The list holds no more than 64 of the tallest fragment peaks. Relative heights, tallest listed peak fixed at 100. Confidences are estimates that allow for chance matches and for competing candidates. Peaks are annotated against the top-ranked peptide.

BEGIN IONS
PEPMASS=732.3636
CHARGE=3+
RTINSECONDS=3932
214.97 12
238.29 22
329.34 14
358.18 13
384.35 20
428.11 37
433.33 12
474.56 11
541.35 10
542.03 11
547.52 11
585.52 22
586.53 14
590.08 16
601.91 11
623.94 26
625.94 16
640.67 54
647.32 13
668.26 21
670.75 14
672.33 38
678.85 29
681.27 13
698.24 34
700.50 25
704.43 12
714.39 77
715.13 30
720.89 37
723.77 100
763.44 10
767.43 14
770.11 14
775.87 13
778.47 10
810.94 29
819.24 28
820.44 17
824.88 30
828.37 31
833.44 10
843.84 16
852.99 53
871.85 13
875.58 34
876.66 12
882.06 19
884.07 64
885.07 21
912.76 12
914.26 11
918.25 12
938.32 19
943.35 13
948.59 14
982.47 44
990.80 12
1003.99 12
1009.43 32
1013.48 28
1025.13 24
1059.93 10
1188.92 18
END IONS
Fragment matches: 214.97 b2, 428.11 b4, 433.33 y4, 541.35 b5, 763.44 y8, 778.47 y15^2+, 824.88 b15^2+, 828.37 y16^2+, 875.58 y17-18^2+, 882.06 b17^2+, 884.07 y17^2+, 1013.48 y10, 1025.13 b20^2+
Match: DVNVLVVNTEVYSN[+0.9840]TGGQASK
Assignment confidence: 95%
Formula: C93H151N25O36 | Precursor mass error: -2.9 ppm | Cleavages seen: 9 of 20 | From protein: Pyruvate:ferredoxin oxidoreductase (SAMN02745229_01393, A0A1M5XY24) | Position in protein: 986-1006 | Taxon: Butyrivibrio fibrisolvens | Neutral mass: 2194.069 Da

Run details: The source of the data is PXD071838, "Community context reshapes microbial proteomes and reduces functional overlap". Digestion was done with trypsin. How were the ions fragmented? By CID. Fragment tolerance: 0.5 m/z.